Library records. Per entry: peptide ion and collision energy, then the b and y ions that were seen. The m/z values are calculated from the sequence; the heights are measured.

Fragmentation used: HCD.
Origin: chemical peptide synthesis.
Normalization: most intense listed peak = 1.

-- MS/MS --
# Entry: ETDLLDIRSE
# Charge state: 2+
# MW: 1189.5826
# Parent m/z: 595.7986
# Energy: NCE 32
pic 148.060 intensité 0.264 y(1)
pic 231.098 intensité 0.074 b(2)
pic 346.124 intensité 0.196 b(3)
pic 391.194 intensité 0.157 y(3)
pic 459.209 intensité 0.089 b(4)
pic 504.278 intensité 0.966 y(4)
pic 619.305 intensité 1.000 y(5)
pic 732.389 intensité 0.861 y(6)
pic 845.473 intensité 0.211 y(7)
pic 960.500 intensité 0.236 y(8)

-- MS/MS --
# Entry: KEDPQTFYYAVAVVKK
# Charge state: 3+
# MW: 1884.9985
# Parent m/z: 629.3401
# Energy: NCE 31
pic 147.113 intensité 0.196 y(1)
pic 258.145 intensité 0.038 b(2)
pic 272.694 intensité 0.030 y(5)^2+
pic 275.208 intensité 0.315 y(2)
pic 299.645 intensité 0.077 b(5)^2+
pic 322.229 intensité 0.118 y(6)^2+
pic 350.169 intensité 0.152 b(6)^2+
pic 357.747 intensité 0.116 y(7)^2+
pic 373.172 intensité 0.263 b(3)
pic 374.276 intensité 0.276 y(3)
pic 423.703 intensité 0.044 b(7)^2+
pic 439.279 intensité 0.237 y(8)^2+
pic 470.225 intensité 0.020 b(4)
pic 473.345 intensité 0.284 y(4)
pic 505.235 intensité 0.125 b(8)^2+
pic 520.811 intensité 0.143 y(9)^2+
pic 544.382 intensité 0.796 y(5)
pic 586.767 intensité 0.142 b(9)^2+
pic 594.345 intensité 0.048 y(10)^2+
pic 598.283 intensité 0.291 b(5)
pic 622.285 intensité 0.182 b(10)^2+
pic 643.450 intensité 0.711 y(6)
pic 644.869 intensité 0.035 y(11)^2+
pic 671.819 intensité 0.041 b(11)^2+
pic 699.331 intensité 0.536 b(6)
pic 707.338 intensité 0.032 b(12)^2+
pic 714.487 intensité 1.000 y(7)
pic 757.424 intensité 0.169 y(13)^2+
pic 814.938 intensité 0.041 y(14)^2+
pic 846.399 intensité 0.798 b(7)
pic 877.551 intensité 0.780 y(8)
pic 879.459 intensité 0.027 y(15)^2+
pic 1009.463 intensité 0.568 b(8)
pic 1040.614 intensité 0.385 y(9)
pic 1172.526 intensité 0.125 b(9)
pic 1187.682 intensité 0.082 y(10)
pic 1243.563 intensité 0.141 b(10)
pic 1288.730 intensité 0.049 y(11)
pic 1342.631 intensité 0.020 b(11)
pic 1413.668 intensité 0.014 b(12)

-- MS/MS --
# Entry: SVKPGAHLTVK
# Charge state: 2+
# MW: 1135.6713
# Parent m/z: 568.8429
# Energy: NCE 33
pic 147.113 intensité 0.249 y(1)
pic 187.108 intensité 0.041 b(2)
pic 246.181 intensité 0.049 y(2)
pic 339.190 intensité 0.030 b(7)^2+
pic 347.229 intensité 0.038 y(3)
pic 411.745 intensité 0.081 y(8)^2+
pic 460.313 intensité 0.033 y(4)
pic 475.793 intensité 0.191 y(9)^2+
pic 597.372 intensité 0.044 y(5)
pic 668.409 intensité 0.024 y(6)
pic 677.373 intensité 0.039 b(7)
pic 725.430 intensité 0.078 y(7)
pic 822.483 intensité 1.000 y(8)
pic 950.578 intensité 0.111 y(9)

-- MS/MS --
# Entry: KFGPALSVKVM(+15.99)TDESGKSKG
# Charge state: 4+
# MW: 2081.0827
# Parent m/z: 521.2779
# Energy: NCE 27
pic 204.134 intensité 0.126 y(2)
pic 238.645 intensité 0.043 y(5)^2+
pic 276.171 intensité 0.119 b(2)
pic 282.161 intensité 0.432 y(6)^2+
pic 291.166 intensité 0.149 y(3)
pic 307.687 intensité 0.036 b(6)^2+
pic 333.192 intensité 0.068 b(3)
pic 346.682 intensité 0.432 y(7)^2+
pic 351.203 intensité 0.044 b(7)^2+
pic 385.517 intensité 0.094 y(11)^3+
pic 419.261 intensité 0.038 y(4)
pic 430.245 intensité 0.042 b(4)
pic 454.720 intensité 0.087 y(9)^2+
pic 461.238 intensité 0.046 y(13)^3+
pic 464.251 intensité 0.034 b(13)^3+
pic 476.283 intensité 0.271 y(5)
pic 490.249 intensité 0.193 y(14)^3+
pic 501.282 intensité 1.000 b(5)
pic 507.266 intensité 0.113 b(14)^3+
pic 514.319 intensité 0.101 b(10)^2+
pic 527.943 intensité 0.058 y(15)^3+
pic 528.237 intensité 0.122 y(10)^2+
pic 563.315 intensité 0.491 y(6)
pic 577.772 intensité 0.322 y(11)^2+
pic 583.973 intensité 0.908 y(17)^3+
pic 587.836 intensité 0.092 b(11)^2+
pic 602.980 intensité 0.845 y(18)^3+
pic 614.366 intensité 0.221 b(6)
pic 638.360 intensité 0.080 b(12)^2+
pic 641.819 intensité 0.329 y(12)^2+
pic 652.003 intensité 0.671 y(19)^3+
pic 669.691 intensité 0.038 b(19)^3+
pic 691.353 intensité 0.227 y(13)^2+
pic 692.357 intensité 0.302 y(7)
pic 695.874 intensité 0.489 b(13)^2+
pic 701.398 intensité 0.135 b(7)
pic 734.869 intensité 0.805 y(14)^2+
pic 760.395 intensité 0.160 b(14)^2+
pic 791.411 intensité 0.294 y(15)^2+
pic 800.466 intensité 0.139 b(8)
pic 807.384 intensité 0.062 y(8)
pic 826.930 intensité 0.167 y(16)^2+
pic 875.456 intensité 0.064 y(17)^2+
pic 903.967 intensité 0.039 y(18)^2+
pic 908.432 intensité 0.078 y(9)

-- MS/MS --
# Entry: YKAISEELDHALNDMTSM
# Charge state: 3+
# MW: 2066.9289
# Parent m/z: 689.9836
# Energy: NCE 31
pic 150.058 intensité 0.699 y(1)
pic 237.090 intensité 0.957 y(2)
pic 292.166 intensité 0.268 b(2)
pic 338.138 intensité 0.085 y(3)
pic 363.203 intensité 0.130 b(3)
pic 476.287 intensité 0.087 b(4)
pic 563.319 intensité 0.020 b(5)
pic 593.791 intensité 0.024 b(10)^2+
pic 629.309 intensité 0.112 b(11)^2+
pic 685.851 intensité 0.163 b(12)^2+
pic 742.873 intensité 0.158 b(13)^2+
pic 800.386 intensité 1.000 b(14)^2+
pic 821.404 intensité 0.023 b(7)
pic 865.906 intensité 0.204 b(15)^2+
pic 916.430 intensité 0.103 b(16)^2+
pic 934.488 intensité 0.027 b(8)
pic 959.946 intensité 0.025 b(17)^2+
pic 1049.515 intensité 0.066 b(9)
pic 1370.695 intensité 0.019 b(12)

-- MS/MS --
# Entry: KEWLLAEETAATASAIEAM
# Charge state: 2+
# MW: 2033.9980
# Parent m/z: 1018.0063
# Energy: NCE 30
pic 150.058 intensité 0.883 y(1)
pic 221.095 intensité 0.461 y(2)
pic 258.145 intensité 0.137 b(2)
pic 350.138 intensité 0.523 y(3)
pic 444.224 intensité 0.194 b(3)
pic 463.222 intensité 0.254 y(4)
pic 557.308 intensité 0.583 b(4)
pic 621.822 intensité 0.460 b(11)^2+
pic 670.392 intensité 1.000 b(5)
pic 672.346 intensité 0.863 b(12)^2+
pic 692.328 intensité 0.127 y(7)
pic 707.864 intensité 0.480 b(13)^2+
pic 741.429 intensité 0.683 b(6)
pic 751.380 intensité 0.657 b(14)^2+
pic 786.899 intensité 0.318 b(15)^2+
pic 864.413 intensité 0.154 y(9)
pic 870.472 intensité 0.603 b(7)
pic 907.962 intensité 0.206 b(17)^2+
pic 999.515 intensité 0.552 b(8)
pic 1100.562 intensité 0.435 b(9)
pic 1171.599 intensité 0.544 b(10)
pic 1242.636 intensité 0.889 b(11)
pic 1343.684 intensité 0.279 b(12)

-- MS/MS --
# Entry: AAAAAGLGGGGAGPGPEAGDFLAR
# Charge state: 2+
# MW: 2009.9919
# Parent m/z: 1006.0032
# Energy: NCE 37
pic 143.081 intensité 0.483 b(2)
pic 175.119 intensité 0.421 y(1)
pic 214.119 intensité 1.000 b(3)
pic 246.156 intensité 0.182 y(2)
pic 285.156 intensité 0.512 b(4)
pic 356.193 intensité 0.055 b(5)
pic 359.240 intensité 0.122 y(3)
pic 413.214 intensité 0.205 b(6)
pic 506.309 intensité 0.790 y(4)
pic 526.298 intensité 0.024 b(7)
pic 583.320 intensité 0.008 b(8)
pic 593.796 intensité 0.017 y(12)^2+
pic 621.336 intensité 0.044 y(5)
pic 640.341 intensité 0.003 b(9)
pic 678.357 intensité 0.120 y(6)
pic 749.394 intensité 0.208 y(7)
pic 754.384 intensité 0.010 b(11)
pic 878.437 intensité 0.021 y(8)
pic 975.489 intensité 0.115 y(9)
pic 1032.511 intensité 0.087 y(10)
pic 1129.564 intensité 0.236 y(11)
pic 1186.585 intensité 0.225 y(12)
pic 1257.622 intensité 0.065 y(13)
pic 1314.644 intensité 0.065 y(14)
pic 1371.665 intensité 0.062 y(15)
pic 1428.687 intensité 0.082 y(16)
pic 1485.708 intensité 0.238 y(17)
pic 1598.792 intensité 0.028 y(18)
pic 1655.814 intensité 0.058 y(19)
pic 1726.851 intensité 0.016 y(20)
pic 1797.888 intensité 0.003 y(21)

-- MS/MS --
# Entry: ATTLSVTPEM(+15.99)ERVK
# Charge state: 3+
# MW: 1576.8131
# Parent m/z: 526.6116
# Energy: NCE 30
pic 147.113 intensité 0.063 y(1)
pic 173.092 intensité 0.263 b(2)
pic 274.140 intensité 0.023 b(3)
pic 339.684 intensité 0.024 y(5)^2+
pic 402.282 intensité 0.026 y(3)
pic 452.731 intensité 0.675 y(7)^2+
pic 503.255 intensité 0.474 y(8)^2+
pic 531.325 intensité 0.028 y(4)
pic 552.790 intensité 0.160 y(9)^2+
pic 596.306 intensité 1.000 y(10)^2+
pic 652.848 intensité 0.443 y(11)^2+
pic 678.360 intensité 0.095 y(5)
pic 703.371 intensité 0.445 y(12)^2+
pic 753.895 intensité 0.019 y(13)^2+
pic 807.403 intensité 0.025 y(6)
pic 904.456 intensité 0.822 y(7)
pic 1005.503 intensité 0.274 y(8)
pic 1104.572 intensité 0.058 y(9)
pic 1191.604 intensité 0.100 y(10)

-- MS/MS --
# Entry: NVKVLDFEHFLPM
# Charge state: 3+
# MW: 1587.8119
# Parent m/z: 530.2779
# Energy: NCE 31
pic 150.058 intensité 0.107 y(1)
pic 214.119 intensité 0.100 b(2)
pic 247.111 intensité 1.000 y(2)
pic 342.214 intensité 0.019 b(3)
pic 441.282 intensité 0.058 b(4)
pic 541.785 intensité 0.985 b(9)^2+
pic 554.366 intensité 0.027 b(5)
pic 615.319 intensité 0.931 b(10)^2+
pic 669.393 intensité 0.064 b(6)
pic 671.861 intensité 0.438 b(11)^2+
pic 720.388 intensité 0.014 b(12)^2+
pic 945.504 intensité 0.126 b(8)
pic 1082.563 intensité 0.025 b(9)
pic 1229.631 intensité 0.011 b(10)

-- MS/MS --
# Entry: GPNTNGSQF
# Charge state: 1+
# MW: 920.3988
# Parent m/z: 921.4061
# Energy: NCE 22
pic 155.081 intensité 0.022 b(2)
pic 269.124 intensité 0.036 b(3)
pic 294.145 intensité 0.081 y(2)
pic 370.172 intensité 0.113 b(4)
pic 484.215 intensité 0.475 b(5)
pic 541.237 intensité 0.253 b(6)
pic 552.241 intensité 0.361 y(5)
pic 628.269 intensité 0.387 b(7)
pic 653.289 intensité 0.415 y(6)
pic 756.327 intensité 1.000 b(8)
pic 767.332 intensité 0.234 y(7)
pic 864.385 intensité 0.062 y(8)

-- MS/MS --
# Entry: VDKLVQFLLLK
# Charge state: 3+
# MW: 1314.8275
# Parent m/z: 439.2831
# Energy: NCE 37
pic 147.113 intensité 0.942 y(1)
pic 260.197 intensité 1.000 y(2)
pic 343.198 intensité 0.144 b(3)
pic 373.281 intensité 0.528 y(3)
pic 456.282 intensité 0.212 b(4)
pic 486.365 intensité 0.305 y(4)
pic 633.433 intensité 0.182 y(5)
pic 761.492 intensité 0.288 y(6)
pic 830.477 intensité 0.122 b(7)
pic 860.560 intensité 0.222 y(7)
pic 973.644 intensité 0.270 y(8)

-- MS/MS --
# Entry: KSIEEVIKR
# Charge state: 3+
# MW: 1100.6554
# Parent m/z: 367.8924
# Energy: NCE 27
pic 152.111 intensité 0.005 y(2)^2+
pic 175.119 intensité 0.248 y(1)
pic 208.653 intensité 0.088 y(3)^2+
pic 216.134 intensité 0.012 b(2)
pic 258.187 intensité 0.161 y(4)^2+
pic 294.155 intensité 0.005 b(5)^2+
pic 303.214 intensité 0.438 y(2)
pic 322.708 intensité 0.079 y(5)^2+
pic 329.218 intensité 0.029 b(3)
pic 387.229 intensité 0.221 y(6)^2+
pic 416.298 intensité 0.741 y(3)
pic 443.771 intensité 0.270 y(7)^2+
pic 458.261 intensité 0.069 b(4)
pic 464.279 intensité 0.004 b(8)^2+
pic 487.287 intensité 1.000 y(8)^2+
pic 515.366 intensité 0.300 y(4)
pic 587.304 intensité 0.144 b(5)
pic 644.409 intensité 0.355 y(5)
pic 686.372 intensité 0.056 b(6)
pic 773.452 intensité 0.716 y(6)
pic 886.536 intensité 0.006 y(7)

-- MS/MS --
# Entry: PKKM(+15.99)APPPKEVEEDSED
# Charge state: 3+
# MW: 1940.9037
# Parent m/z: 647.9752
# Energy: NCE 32
pic 134.045 intensité 0.863 y(1)
pic 226.155 intensité 0.300 b(2)
pic 263.087 intensité 0.193 y(2)
pic 335.191 intensité 0.217 b(6)^2+
pic 350.119 intensité 0.105 y(3)
pic 354.250 intensité 0.050 b(3)
pic 383.718 intensité 0.290 b(7)^2+
pic 432.244 intensité 0.041 b(8)^2+
pic 496.292 intensité 0.073 b(9)^2+
pic 501.285 intensité 0.049 b(4)
pic 560.813 intensité 0.083 b(10)^2+
pic 572.323 intensité 0.331 b(5)
pic 610.347 intensité 0.188 b(11)^2+
pic 669.375 intensité 0.094 b(6)
pic 674.868 intensité 0.335 b(12)^2+
pic 739.390 intensité 0.431 b(13)^2+
pic 766.428 intensité 0.076 b(7)
pic 796.903 intensité 1.000 b(14)^2+
pic 840.419 intensité 0.910 b(15)^2+
pic 904.940 intensité 0.330 b(16)^2+
pic 1176.490 intensité 0.037 y(10)

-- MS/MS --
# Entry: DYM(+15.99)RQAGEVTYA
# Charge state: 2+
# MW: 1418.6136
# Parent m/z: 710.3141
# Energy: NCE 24
pic 253.118 intensité 1.000 y(2)
pic 354.166 intensité 0.410 y(3)
pic 453.234 intensité 0.087 y(4)
pic 484.201 intensité 0.372 b(8)^2+
pic 533.735 intensité 0.358 b(9)^2+
pic 584.259 intensité 0.800 b(10)^2+
pic 665.790 intensité 0.154 b(11)^2+
pic 781.330 intensité 0.290 b(6)
pic 838.351 intensité 0.085 b(7)
pic 967.394 intensité 0.519 b(8)
pic 1066.462 intensité 0.827 b(9)
pic 1167.510 intensité 0.934 b(10)